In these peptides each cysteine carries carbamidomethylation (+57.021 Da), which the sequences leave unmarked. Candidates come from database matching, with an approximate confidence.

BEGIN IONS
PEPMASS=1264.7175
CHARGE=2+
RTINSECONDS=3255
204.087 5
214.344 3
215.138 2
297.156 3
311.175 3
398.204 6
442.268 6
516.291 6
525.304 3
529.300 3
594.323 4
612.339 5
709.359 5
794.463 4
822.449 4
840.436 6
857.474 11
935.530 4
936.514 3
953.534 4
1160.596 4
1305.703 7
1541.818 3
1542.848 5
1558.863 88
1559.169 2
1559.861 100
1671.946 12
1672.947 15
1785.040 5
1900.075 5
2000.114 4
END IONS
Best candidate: NSITLTNLIPGVEYVVSIVAVNGR
Chance of being right: 90%
Modified residues: none | Bond coverage: 5 of 23 | Neutral mass: 2527.420 Da | Residues the ladder does not order: N1-L5, T6-N7, P10-V19, A20-R24
Peak identities: 215.14 is internal-IT, 297.16 is b3-H2O+, 398.20 is b4-H2O+, 442.27 is internal-LTNL, 516.29 is y5+, 529.30 is b5+, 612.34 is b6-H2O+, 857.47 is b8+, 953.53 is b9-NH3+, 1558.86 is y15+, 1559.86 is y15+ isotope, 1671.95 is y16+, 1672.95 is y16+ isotope, 1785.04 is y17+, 2000.11 is y19+

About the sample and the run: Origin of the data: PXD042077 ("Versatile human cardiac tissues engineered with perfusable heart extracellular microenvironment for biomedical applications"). The sample comes from Sus scrofa domesticus. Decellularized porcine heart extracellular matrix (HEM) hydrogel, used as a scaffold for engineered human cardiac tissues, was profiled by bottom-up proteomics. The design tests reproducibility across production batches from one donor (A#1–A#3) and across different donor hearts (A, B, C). Recorded for this sample: material: decellularized heart extracellular matrix hydrogel. The protein sample was treated with trypsin for digestion. Recorded with HCD fragmentation (instrument: Q Exactive HF).